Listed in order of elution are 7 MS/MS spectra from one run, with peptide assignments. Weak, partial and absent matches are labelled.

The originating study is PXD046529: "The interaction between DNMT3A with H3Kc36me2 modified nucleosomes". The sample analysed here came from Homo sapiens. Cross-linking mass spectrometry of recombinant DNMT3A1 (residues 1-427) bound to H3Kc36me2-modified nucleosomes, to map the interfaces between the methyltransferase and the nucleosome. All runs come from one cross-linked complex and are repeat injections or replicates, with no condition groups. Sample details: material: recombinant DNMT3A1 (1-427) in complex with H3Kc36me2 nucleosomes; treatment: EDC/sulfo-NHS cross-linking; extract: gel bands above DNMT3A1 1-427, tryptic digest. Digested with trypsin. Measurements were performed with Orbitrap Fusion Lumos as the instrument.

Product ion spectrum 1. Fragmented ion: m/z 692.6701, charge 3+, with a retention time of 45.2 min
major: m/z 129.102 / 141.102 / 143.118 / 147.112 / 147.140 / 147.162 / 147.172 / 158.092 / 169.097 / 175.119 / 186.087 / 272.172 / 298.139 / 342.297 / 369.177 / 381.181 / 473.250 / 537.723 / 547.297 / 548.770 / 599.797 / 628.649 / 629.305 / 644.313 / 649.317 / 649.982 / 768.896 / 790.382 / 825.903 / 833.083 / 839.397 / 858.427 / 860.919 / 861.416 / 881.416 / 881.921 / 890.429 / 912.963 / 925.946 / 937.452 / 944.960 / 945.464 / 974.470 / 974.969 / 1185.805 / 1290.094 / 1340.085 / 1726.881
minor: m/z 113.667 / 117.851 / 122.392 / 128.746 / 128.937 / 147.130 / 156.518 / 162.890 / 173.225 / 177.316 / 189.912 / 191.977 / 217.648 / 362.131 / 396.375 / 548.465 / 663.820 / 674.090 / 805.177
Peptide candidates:
1. GAPAEAGK[Acetyl]EQKETNIESM[Oxidation]K (25%)
2. GAPAEAGKEQK[Acetyl]ETNIESM[Oxidation]K (10%)
3. another sequence or form (65%)
The peaks do not settle the modification site.
Peak assignments, taking the likeliest candidate: 129.10 -> y1-H2O, 143.12 -> imm(K(ac)), 147.11 -> y1, 298.14 -> int(PAE), 369.18 -> y6²⁺, 381.18 -> y3, 649.98 -> y17³⁺, 790.38 -> y13²⁺, 825.90 -> y14²⁺, 839.40 -> b16-H2O²⁺, 858.43 -> y15-CH4SO²⁺, 881.42 -> y15-H2O²⁺, 881.92 -> y15-NH3²⁺, 890.43 -> y15²⁺, 925.95 -> y16²⁺, 974.47 -> y17²⁺, 974.97 -> y17²⁺+i

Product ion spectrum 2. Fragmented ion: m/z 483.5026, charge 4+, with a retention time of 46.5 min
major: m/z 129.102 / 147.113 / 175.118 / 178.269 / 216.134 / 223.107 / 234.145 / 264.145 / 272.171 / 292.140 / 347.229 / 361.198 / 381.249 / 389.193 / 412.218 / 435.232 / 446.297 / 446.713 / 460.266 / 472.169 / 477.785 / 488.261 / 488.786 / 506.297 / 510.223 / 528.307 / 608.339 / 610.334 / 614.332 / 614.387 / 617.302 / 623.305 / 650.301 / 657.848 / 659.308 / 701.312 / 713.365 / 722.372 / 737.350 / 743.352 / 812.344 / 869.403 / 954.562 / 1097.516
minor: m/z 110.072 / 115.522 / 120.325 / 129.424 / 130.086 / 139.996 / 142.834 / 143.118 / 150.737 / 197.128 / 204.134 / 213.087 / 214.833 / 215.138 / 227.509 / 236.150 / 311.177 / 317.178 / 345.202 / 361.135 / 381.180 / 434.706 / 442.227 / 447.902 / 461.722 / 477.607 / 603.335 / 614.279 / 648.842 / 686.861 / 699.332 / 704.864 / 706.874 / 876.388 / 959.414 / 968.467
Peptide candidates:
1. H[Carbamidomethyl]PPVESGDTPKDPAVISK (65%)
2. another sequence or form (35%)
Peak assignments: 110.07 -> imm(H), 129.10 -> y1-H2O, 130.09 -> y1-NH3, 147.11 -> y1, 197.13 -> int(PV), 213.09 -> int(DP), 215.14 -> y4-NH3²⁺, 216.13 -> y2-H2O, 234.15 -> y2, 264.15 -> a2, 292.14 -> b2, 347.23 -> y3, 361.14 -> int(SGDT), 361.20 -> a3, 381.18 -> b7²⁺, 381.25 -> int(PAVI), 389.19 -> b3, 412.22 -> int(KDPA), 442.23 -> int(DTPK), 446.30 -> y4, 460.27 -> a4, 477.79 -> y9²⁺, 488.26 -> b4, 528.31 -> y10²⁺, 608.34 -> int(PKDPAV), 614.33 -> y12²⁺, 614.39 -> y6, 617.30 -> b5, 648.84 -> y13-H2O²⁺, 650.30 -> b12-H2O²⁺, 657.85 -> y13²⁺, 659.31 -> b12²⁺, 713.37 -> y14-H2O²⁺, 722.37 -> y14²⁺, 743.35 -> b14²⁺, 876.39 -> b8, 954.56 -> y9, 959.41 -> b9-H2O

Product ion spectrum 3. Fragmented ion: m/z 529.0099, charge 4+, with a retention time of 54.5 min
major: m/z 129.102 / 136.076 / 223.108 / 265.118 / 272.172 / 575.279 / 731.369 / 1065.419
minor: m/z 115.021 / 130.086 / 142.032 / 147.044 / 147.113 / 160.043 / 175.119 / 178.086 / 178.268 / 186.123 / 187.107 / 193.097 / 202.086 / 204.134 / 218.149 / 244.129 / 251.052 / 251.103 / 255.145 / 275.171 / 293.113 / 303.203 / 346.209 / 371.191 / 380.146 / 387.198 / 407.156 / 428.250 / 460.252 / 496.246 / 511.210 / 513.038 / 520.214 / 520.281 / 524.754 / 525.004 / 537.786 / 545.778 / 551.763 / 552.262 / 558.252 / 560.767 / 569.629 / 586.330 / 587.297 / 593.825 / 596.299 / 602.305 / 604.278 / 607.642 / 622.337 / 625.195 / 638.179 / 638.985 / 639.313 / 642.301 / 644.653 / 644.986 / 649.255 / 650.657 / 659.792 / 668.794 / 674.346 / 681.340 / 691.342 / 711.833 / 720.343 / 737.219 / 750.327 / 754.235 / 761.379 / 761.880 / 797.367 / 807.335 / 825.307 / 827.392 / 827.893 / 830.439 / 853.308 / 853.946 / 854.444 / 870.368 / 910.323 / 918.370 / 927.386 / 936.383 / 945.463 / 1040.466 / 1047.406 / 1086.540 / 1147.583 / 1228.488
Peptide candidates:
1. YENGKYD[Carbamidomethyl]IKDVGVDNAGAK (45%)
2. YENGK[Carbamidomethyl]YDIKDVGVDNAGAK (15%)
3. YENGKYDIK[Carbamidomethyl]DVGVDNAGAK (10%)
4. another sequence or form (30%)
The peaks do not settle the modification site.
Peak assignments, taking the likeliest candidate: 129.10 -> y1-H2O, 130.09 -> y1-NH3, 136.08 -> imm(Y), 147.11 -> y1, 218.15 -> y2, 265.12 -> a2, 275.17 -> y3, 293.11 -> b2, 346.21 -> y4, 371.19 -> int(DVGV), 407.16 -> b3, 460.25 -> y5, 524.75 -> p-NH3⁴⁺, 525.00 -> p-NH3⁴⁺+i, 558.25 -> y6-NH3, 569.63 -> y16³⁺, 575.28 -> y6, 593.83 -> y12²⁺, 607.64 -> y17³⁺, 642.30 -> b10²⁺, 650.66 -> y18³⁺, 674.35 -> y7, 711.83 -> b12-NH3²⁺, 720.34 -> b12²⁺, 731.37 -> y8, 761.38 -> y14²⁺, 761.88 -> y14²⁺+i, 827.39 -> b14²⁺, 827.89 -> b14²⁺+i, 830.44 -> y9, 853.95 -> y16²⁺, 854.44 -> y16²⁺+i, 927.39 -> b7, 945.46 -> y10, 1040.47 -> b8

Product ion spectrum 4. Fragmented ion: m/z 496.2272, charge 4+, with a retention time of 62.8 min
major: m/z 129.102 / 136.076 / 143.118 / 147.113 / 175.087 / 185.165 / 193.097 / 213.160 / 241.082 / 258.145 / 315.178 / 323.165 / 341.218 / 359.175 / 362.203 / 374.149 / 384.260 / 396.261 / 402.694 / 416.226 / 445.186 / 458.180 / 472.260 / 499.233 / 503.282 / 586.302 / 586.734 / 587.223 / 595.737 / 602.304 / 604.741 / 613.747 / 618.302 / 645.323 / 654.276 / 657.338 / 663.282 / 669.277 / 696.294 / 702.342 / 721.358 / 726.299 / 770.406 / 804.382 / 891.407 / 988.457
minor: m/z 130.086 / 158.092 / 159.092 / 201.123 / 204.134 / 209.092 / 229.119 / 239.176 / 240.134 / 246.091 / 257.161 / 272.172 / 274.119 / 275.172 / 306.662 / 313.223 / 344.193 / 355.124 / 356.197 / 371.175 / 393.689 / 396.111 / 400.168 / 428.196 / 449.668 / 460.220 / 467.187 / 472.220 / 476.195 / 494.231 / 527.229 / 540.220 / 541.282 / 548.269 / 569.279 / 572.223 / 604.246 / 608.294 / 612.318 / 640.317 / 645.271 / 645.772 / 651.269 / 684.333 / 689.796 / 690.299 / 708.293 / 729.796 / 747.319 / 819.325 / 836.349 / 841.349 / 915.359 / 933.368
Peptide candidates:
1. VIAGMNAVEENQGPGESQK with an aluminium ion in place of three protons (+23.958 Da); the site is not settled (90%)
Peak assignments: 129.10 -> y1-H2O, 130.09 -> y1-NH3, 147.11 -> y1, 185.17 -> a2, 213.16 -> b2, 246.09 -> int(MN), 257.16 -> y2-H2O, 258.15 -> y2-NH3, 275.17 -> y2, 313.22 -> a4, 323.17 -> y6²⁺, 341.22 -> b4, 344.19 -> y3-H2O, 362.20 -> y3, 374.15 -> int(AGMN), 472.26 -> b5, 548.27 -> y5, 569.28 -> b6-NH3, 586.30 -> b6, 604.74 -> y11-H2O²⁺, 613.75 -> y11²⁺, 640.32 -> b7-NH3, 645.32 -> y6, 654.28 -> y12-H2O²⁺, 657.34 -> b7, 663.28 -> y12²⁺, 684.33 -> y7-H2O, 689.80 -> y13-H2O²⁺, 690.30 -> y13-H2O²⁺+i, 702.34 -> y7

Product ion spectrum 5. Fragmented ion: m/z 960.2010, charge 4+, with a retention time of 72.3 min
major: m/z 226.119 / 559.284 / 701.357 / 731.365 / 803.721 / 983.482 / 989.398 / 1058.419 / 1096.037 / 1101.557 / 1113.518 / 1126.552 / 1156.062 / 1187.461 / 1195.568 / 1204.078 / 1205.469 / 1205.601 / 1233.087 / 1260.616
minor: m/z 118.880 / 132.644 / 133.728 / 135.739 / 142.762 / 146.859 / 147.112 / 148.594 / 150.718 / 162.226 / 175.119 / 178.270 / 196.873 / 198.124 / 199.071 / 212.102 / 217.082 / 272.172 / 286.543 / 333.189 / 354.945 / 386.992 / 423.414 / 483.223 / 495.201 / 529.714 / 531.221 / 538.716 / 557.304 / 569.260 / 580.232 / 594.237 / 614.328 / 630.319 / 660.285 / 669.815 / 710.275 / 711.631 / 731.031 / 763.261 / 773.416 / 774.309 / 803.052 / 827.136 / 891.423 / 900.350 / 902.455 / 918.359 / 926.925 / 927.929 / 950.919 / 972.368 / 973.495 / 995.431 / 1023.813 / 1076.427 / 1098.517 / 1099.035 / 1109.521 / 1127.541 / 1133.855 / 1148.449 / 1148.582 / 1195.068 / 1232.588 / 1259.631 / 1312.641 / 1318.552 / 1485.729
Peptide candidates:
1. [Carbamidomethyl]-SPSMAQDSGASELLPNGDLEKRSEPQPEEGSPAGGQK (30%)
2. another sequence or form (70%)
Peak assignments: 147.11 -> y1, 226.12 -> int(PAG), 531.22 -> b5, 557.30 -> y6, 701.36 -> y8, 774.31 -> b7, 803.05 -> y23³⁺, 900.35 -> b9-H2O, 918.36 -> b9, 972.37 -> b10-NH3, 989.40 -> b10, 1058.42 -> b11-H2O, 1076.43 -> b11, 1098.52 -> y21²⁺, 1187.46 -> b12-H2O, 1195.07 -> y23-H2O²⁺, 1195.57 -> y23-NH3²⁺, 1204.08 -> y23²⁺, 1205.47 -> b12, 1260.62 -> y24²⁺, 1318.55 -> b13

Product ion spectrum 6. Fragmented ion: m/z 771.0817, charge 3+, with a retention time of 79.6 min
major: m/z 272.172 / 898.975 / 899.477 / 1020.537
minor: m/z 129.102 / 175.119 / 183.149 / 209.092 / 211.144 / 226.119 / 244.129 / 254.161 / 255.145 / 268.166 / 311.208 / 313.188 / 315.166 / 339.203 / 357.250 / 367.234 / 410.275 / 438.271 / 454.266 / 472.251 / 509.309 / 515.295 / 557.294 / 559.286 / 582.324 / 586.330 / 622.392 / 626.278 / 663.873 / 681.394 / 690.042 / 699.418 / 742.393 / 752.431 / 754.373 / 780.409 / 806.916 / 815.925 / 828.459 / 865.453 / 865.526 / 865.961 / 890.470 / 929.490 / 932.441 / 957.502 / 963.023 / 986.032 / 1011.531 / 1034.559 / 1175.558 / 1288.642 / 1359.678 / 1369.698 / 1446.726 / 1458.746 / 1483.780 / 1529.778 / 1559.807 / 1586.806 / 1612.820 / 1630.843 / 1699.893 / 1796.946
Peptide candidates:
1. DKPLGAVALKSYE[Dehydrated]EELAKDPR (45%)
2. DKPLGAVALKS[Dehydrated]YEEELAKDPR (40%)
3. another sequence or form (15%)
The peaks do not settle the modification site.
Peak assignments, taking the likeliest candidate: 175.12 -> y1, 183.15 -> int(PL-CO), 211.14 -> int(PL), 226.12 -> b2-H2O, 244.13 -> b2, 254.16 -> y2-H2O, 255.15 -> y2-NH3, 268.17 -> int(PLG), 272.17 -> y2, 313.19 -> a3, 315.17 -> int(AKD), 339.20 -> int(PLGA), 438.27 -> int(PLGAV), 454.27 -> b4, 509.31 -> int(PLGAVA), 515.30 -> y4, 582.32 -> b6, 586.33 -> y5, 681.39 -> b7, 690.04 -> y19³⁺, 699.42 -> y6, 742.39 -> b14²⁺, 752.43 -> b8, 780.41 -> y13²⁺, 806.92 -> b15²⁺, 815.93 -> y14²⁺, 828.46 -> y7, 865.45 -> y15²⁺, 865.96 -> y15²⁺+i, 890.47 -> b17-NH3²⁺, 898.98 -> b17²⁺, 899.48 -> b17²⁺+i, 929.49 -> y17²⁺, 957.50 -> y8, 963.02 -> b18²⁺, 986.03 -> y18²⁺, 1011.53 -> b19-H2O²⁺, 1020.54 -> b19²⁺, 1034.56 -> y19²⁺, 1446.73 -> y12, 1483.78 -> b14, 1559.81 -> y13, 1612.82 -> b15, 1630.84 -> y14, 1796.95 -> b17

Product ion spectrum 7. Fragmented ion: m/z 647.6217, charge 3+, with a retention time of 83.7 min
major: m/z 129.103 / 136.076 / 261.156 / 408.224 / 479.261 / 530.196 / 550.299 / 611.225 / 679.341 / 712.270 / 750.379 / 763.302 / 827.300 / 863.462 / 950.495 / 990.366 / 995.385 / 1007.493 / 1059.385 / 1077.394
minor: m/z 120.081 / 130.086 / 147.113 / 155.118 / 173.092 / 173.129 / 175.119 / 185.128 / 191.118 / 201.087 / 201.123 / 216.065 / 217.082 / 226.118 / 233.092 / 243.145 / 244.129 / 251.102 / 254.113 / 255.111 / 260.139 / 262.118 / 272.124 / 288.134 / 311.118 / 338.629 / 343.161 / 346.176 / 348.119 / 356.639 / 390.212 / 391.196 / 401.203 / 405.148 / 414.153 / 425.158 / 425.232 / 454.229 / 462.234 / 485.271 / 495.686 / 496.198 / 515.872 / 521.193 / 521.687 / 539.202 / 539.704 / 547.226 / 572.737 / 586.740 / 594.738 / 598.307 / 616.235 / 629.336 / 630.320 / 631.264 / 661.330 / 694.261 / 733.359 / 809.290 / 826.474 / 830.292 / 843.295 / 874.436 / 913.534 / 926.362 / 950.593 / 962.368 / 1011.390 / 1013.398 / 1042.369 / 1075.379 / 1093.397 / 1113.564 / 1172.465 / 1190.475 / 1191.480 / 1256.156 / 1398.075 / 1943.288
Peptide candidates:
1. [Carbamyl]-HMNADTDYSIAEAAFNK (80%)
2. another sequence or form (20%)
Peak assignments: 120.08 -> imm(F), 129.10 -> y1-H2O, 130.09 -> y1-NH3, 136.08 -> imm(Y), 147.11 -> y1, 243.15 -> y2-H2O, 244.13 -> y2-NH3, 254.11 -> int(AEA-H2O), 261.16 -> y2, 272.12 -> int(AEA), 343.16 -> int(AEAA), 390.21 -> y3-H2O, 391.20 -> y3-NH3, 401.20 -> int(SIAE), 408.22 -> y3, 462.23 -> y4-NH3, 479.26 -> y4, 539.70 -> b9²⁺, 550.30 -> y5, 661.33 -> y6-H2O, 679.34 -> y6, 733.36 -> y7-NH3, 750.38 -> y7, 863.46 -> y8, 950.50 -> y9, 1113.56 -> y10, 1191.48 -> b10